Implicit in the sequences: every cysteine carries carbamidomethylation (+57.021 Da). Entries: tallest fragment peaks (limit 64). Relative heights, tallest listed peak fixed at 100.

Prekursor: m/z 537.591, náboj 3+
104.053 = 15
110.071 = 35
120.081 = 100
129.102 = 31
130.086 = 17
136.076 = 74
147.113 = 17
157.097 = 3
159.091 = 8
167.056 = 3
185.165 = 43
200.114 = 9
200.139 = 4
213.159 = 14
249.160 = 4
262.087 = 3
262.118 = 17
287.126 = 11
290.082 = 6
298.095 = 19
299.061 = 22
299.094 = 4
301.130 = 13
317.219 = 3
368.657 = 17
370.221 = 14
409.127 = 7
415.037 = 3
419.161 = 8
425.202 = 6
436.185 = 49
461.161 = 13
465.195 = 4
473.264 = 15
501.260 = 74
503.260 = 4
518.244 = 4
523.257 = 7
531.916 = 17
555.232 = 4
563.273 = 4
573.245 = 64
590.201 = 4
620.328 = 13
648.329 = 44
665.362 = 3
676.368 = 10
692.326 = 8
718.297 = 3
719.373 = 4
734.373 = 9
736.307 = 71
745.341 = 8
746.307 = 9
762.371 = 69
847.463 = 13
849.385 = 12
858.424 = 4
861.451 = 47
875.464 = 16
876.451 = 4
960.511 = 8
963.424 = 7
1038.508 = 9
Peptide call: [Carbamyl]-RLGMFNIYHCEK
ID confidence: 80%
Competing matches: another sequence or form, probability 20%
Fragment matches: y(1) +K at 147.113; y(3) +CE at 436.185; y(4) +H at 573.245; y(4) 2+ at 287.126; y(5) +Y at 736.307; y(5) 2+ at 368.657; y(6) +I at 849.385; y(6) 2+ at 425.202; b(1) +[Carbamyl]-R at 200.114; b(3) +LG at 370.221; b(4) +M at 501.260; b(5) +F at 648.329; b(6) +N at 762.371; b(8) +IY at 1038.508; y(1)-H2O at 129.102; y(1)-NH3 at 130.086; y(3)-NH3 at 419.161; y(4)-H2O at 555.232; y(5)-H2O at 718.297; b(6)-NH3 at 745.341; b(7)-NH3 at 858.424; a(4) at 473.264; a(6) at 734.373; precursor-NH3 3+ at 531.916; internal-CE-CO at 262.087; internal-FN at 262.118; internal-CE at 290.082; internal-HC at 298.095; internal-YH at 301.130; internal-YHC at 461.161; internal-YHCE at 590.201; imm M at 104.053; imm H at 110.071; imm F at 120.081; imm Y at 136.076

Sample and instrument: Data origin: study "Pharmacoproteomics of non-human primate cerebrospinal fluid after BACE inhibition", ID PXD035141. Species of origin: Macaca mulatta. CSF (50 µL) digested with LysC and trypsin by FASP, desalted on C18 STAGE tips. 1 µg peptides on EASY-nLC 1000, 50 cm C18 column, 270 min gradient, Q Exactive, top 10 fragmentation, label-free quantification. Recorded for this sample: material: cerebrospinal fluid. The peptides come from proteins digested with trypsin. Measured on Q Exactive (HCD).